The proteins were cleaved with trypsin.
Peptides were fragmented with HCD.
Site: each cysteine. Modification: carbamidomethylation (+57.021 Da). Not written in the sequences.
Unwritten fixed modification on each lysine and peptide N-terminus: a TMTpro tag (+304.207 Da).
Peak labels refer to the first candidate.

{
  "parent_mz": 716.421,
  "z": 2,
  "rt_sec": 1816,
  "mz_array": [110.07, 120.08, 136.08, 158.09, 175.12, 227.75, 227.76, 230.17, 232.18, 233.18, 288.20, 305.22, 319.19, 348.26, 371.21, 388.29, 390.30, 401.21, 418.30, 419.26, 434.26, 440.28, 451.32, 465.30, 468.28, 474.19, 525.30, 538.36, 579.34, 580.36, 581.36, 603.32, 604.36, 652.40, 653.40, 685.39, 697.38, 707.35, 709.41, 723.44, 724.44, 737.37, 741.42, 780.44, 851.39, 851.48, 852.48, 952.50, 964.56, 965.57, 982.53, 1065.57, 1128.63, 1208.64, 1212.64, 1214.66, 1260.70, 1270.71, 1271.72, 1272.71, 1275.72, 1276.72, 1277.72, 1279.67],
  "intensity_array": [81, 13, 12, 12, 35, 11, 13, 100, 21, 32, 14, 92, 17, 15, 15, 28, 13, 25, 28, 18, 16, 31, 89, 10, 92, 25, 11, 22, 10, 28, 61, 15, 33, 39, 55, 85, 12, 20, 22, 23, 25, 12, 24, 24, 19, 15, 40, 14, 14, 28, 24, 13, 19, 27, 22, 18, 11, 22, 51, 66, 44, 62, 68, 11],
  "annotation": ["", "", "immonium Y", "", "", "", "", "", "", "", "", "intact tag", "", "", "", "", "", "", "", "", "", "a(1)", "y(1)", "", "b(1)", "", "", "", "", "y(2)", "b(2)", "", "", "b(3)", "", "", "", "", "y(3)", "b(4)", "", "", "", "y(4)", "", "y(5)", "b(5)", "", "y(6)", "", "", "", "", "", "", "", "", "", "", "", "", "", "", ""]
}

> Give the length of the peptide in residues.
It has 7 residues.

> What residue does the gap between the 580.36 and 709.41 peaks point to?
The gap is 129.05, which matches glutamate (E), residue mass 129.04.

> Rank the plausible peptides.
YLAAEEK
Certainty: 0.99

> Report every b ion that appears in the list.
b1, b2, b3, b4 and b5.